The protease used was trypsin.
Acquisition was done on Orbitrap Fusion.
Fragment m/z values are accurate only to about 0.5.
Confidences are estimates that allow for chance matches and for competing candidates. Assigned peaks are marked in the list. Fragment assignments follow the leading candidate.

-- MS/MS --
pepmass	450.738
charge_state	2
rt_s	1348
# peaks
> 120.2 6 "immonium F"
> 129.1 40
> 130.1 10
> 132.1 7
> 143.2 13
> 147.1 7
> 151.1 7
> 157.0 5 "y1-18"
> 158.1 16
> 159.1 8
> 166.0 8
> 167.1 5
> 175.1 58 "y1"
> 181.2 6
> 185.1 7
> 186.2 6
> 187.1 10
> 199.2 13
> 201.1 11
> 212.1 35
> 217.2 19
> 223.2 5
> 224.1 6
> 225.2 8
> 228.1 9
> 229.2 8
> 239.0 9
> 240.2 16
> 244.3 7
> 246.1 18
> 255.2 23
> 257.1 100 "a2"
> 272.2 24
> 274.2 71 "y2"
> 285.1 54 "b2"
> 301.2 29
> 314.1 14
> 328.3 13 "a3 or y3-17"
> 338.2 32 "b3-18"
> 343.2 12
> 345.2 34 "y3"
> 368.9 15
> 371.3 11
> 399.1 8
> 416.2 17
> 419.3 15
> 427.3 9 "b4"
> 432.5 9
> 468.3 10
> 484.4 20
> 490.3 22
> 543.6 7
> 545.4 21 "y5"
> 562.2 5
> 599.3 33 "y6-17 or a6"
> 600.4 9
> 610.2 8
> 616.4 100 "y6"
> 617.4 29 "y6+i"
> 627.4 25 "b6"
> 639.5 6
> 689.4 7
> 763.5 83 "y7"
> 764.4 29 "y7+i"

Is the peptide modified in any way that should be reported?
Negative.

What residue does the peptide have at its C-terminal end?
R, arginine.

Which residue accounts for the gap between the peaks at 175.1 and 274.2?
Here the gap is 99.1, a match for valine (V) with its residue mass of 99.1.

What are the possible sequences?
HFAAEAVR
Confidence in the match: 99%

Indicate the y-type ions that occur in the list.
y1, y2, y3, y5, y6 and y7.

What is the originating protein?
[NADP+] succinate-semialdehyde dehydrogenase (MSMEG_2488, A0QV89), residues 121 to 128; the same sequence is also encoded elsewhere (other genes: 1).

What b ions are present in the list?
b2, b4 and b6.

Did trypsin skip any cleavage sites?
None.